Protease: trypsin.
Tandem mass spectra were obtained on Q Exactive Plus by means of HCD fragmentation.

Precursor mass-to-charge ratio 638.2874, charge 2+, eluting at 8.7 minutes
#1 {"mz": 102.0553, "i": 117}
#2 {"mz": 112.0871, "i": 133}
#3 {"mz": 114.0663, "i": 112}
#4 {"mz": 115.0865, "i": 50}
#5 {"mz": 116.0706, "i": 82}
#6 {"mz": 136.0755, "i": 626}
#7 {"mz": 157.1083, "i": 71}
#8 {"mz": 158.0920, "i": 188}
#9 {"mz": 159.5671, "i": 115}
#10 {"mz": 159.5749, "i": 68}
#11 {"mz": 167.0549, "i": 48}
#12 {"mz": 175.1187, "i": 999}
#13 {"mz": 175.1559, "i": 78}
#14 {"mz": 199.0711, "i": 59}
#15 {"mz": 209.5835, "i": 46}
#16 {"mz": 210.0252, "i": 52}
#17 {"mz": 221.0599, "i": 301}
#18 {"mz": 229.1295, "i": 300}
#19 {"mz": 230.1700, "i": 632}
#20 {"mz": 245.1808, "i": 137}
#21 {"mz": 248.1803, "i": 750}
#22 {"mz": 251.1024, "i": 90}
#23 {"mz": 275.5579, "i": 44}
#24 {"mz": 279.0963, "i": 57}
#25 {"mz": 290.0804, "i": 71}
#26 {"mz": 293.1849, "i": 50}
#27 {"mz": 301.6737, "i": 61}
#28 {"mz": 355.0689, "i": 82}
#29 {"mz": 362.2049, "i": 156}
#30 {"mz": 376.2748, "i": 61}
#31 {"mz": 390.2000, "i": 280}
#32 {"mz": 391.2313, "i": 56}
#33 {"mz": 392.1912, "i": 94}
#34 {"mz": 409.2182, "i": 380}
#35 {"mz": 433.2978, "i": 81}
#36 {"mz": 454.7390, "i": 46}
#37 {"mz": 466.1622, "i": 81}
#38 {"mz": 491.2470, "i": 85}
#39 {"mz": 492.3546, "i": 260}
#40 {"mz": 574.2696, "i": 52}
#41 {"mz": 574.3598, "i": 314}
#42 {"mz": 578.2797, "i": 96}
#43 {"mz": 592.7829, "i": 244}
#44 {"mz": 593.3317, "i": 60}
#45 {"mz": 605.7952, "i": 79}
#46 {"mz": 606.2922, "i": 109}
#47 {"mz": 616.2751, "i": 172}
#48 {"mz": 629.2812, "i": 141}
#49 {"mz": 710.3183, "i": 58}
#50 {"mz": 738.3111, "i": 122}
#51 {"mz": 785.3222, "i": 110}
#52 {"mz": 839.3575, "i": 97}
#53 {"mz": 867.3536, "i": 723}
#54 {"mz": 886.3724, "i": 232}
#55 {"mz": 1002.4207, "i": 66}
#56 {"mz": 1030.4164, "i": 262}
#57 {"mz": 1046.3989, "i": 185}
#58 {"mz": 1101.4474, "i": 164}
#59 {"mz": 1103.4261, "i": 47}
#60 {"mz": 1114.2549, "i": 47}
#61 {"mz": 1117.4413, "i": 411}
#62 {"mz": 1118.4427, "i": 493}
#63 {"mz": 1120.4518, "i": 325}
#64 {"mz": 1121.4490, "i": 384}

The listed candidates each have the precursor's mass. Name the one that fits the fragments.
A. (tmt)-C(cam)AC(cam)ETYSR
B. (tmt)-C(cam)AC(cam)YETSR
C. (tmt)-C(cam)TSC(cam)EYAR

Final answer: C, (tmt)-C(cam)TSC(cam)EYAR.

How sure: 0.99
Interpreted peaks: y1 (175.1187) | y3 (409.2182) | y6 (785.3222) | y7 (886.3724) | b1 (390.2000) | b2 (491.2470) | b3 (578.2797) | b4 (738.3111) | b5 (867.3536) | b6 (1030.4164) | b7 (1101.4474) | y1-H2O (157.1083) | y1-NH3 (158.0920) | y2-NH3 (229.1295) | y3-NH3 (392.1912) | a1 (362.2049) | a4 (710.3183) | a5 (839.3575) | a6 (1002.4207) | p-H2O++ (629.2812) | int(C(cam)E) (290.0804) | imm. E (102.0553) | imm. R-NH3 (112.0871) | imm. Y (136.0755) | intact tag (230.1700)